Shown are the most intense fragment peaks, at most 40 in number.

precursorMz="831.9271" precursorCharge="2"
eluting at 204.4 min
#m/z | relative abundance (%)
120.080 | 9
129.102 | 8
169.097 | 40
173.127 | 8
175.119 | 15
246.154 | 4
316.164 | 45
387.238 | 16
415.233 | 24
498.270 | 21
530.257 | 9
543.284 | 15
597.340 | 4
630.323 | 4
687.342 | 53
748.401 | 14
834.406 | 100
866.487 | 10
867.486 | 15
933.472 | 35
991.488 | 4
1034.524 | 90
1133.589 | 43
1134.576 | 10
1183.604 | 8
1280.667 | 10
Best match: DVPAFVTVFGSPAEAR (very strong, 99%)
Modifications: none
Chemical formula: C76H115N19O23
Bonds covered: 10 of 15
Measured neutral mass: 1661.840 Da
Order not shown by the fragments: D1-A4, P12-E14
Matched peaks:
imm(F): 120.08
int. PA: 169.10
y1: 175.12
y2: 246.15
int. PAF: 316.16
int. VPAF: 415.23
b5: 530.26
y5: 543.28
y6: 630.32
y7: 687.34
y8: 834.41
y9: 933.47
y10: 1034.52
y11: 1133.59
y12: 1280.67

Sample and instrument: This one is from Pseudomonas putida KT2440. Digestion of the proteins employed trypsin. The mass spectrometer was LTQ Orbitrap XL.